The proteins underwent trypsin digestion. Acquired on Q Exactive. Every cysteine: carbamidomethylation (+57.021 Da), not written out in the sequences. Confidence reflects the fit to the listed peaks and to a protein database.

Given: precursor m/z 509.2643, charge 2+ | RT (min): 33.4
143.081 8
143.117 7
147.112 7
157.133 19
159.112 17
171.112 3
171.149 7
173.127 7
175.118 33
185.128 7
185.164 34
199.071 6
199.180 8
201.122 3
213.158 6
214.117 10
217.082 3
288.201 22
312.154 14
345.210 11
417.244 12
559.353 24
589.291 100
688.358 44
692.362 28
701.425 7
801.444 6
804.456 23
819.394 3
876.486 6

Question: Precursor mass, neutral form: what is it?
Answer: In daltons, 1016.514, from (m/z − 1.00728) × 2.

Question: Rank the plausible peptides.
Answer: ESLVGDEIR (confidence 99%)

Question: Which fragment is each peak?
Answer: 173.127 = internal SL-CO, 175.118 = y1, 185.164 = internal LV-CO, 199.071 = b2-H2O, 201.122 = internal SL, 213.158 = internal LV, 217.082 = b2, 288.201 = y2, 312.154 = b3-H2O, 417.244 = y3, 589.291 = y5, 688.358 = y6, 801.444 = y7

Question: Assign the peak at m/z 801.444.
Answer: At m/z 801.444: y7, corresponding to the last 7 residues (LVGDEIR), charge 1+.

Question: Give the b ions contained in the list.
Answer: b2.

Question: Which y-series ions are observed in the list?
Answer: y1, y2, y3, y5, y6 and y7.

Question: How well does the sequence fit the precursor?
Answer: From the calculated m/z, 509.2642, an error of +0.2 ppm follows.